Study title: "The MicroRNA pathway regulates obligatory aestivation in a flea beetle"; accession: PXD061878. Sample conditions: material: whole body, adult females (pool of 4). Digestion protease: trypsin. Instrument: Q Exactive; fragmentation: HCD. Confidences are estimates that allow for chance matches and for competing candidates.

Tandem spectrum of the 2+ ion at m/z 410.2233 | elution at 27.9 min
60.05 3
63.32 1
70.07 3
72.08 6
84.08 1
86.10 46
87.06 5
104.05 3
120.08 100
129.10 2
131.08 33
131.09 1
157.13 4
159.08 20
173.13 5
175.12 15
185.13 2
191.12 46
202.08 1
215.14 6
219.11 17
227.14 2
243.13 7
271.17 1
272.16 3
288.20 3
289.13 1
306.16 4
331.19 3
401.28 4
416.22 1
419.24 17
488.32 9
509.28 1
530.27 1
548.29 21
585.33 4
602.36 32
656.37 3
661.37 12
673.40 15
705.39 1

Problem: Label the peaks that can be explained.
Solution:
m/z 60.05: a1
m/z 86.10: immonium L/I
m/z 104.05: immonium M
m/z 131.08: a2
m/z 159.08: b2
m/z 175.12: y1
m/z 272.16: b3
m/z 289.13: y2-NH3
m/z 306.16: y2
m/z 331.19: y5 2+
m/z 419.24: y3
m/z 530.27: y4-H2O
m/z 548.29: y4
m/z 661.37: y5

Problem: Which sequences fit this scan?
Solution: SALEIMR (near certain, 98%)